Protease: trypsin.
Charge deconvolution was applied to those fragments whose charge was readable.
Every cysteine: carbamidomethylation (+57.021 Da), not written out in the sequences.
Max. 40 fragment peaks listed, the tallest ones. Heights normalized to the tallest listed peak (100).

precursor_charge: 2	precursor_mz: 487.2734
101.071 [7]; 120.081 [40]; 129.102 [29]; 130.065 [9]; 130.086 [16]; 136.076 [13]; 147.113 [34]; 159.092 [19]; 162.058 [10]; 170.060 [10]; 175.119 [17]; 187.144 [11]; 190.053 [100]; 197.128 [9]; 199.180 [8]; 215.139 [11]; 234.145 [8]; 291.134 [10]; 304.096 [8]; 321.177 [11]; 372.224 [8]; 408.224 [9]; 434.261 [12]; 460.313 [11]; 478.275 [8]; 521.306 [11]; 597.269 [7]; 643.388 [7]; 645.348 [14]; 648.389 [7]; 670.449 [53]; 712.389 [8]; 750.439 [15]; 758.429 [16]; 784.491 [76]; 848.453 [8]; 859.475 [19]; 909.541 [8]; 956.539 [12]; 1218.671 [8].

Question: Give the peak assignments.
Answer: 129.102 [y1-H2O] | 130.086 [y1-NH3] | 147.113 [y1] | 162.058 [a1] | 187.144 [internal-LT-CO] | 190.053 [b1] | 197.128 [internal-LT-H2O] | 215.139 [internal-LT] | 304.096 [b2] | 460.313 [y4] | 597.269 [b5-H2O] | 670.449 [y6] | 784.491 [y7]

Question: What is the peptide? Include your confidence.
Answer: [Acetyl]-M[Oxidation]NPLTLVK
Match confidence: 99%
Not ruled out: none

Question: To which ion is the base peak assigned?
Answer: m/z 190.053 is b1: the first residue (M), charge 1+.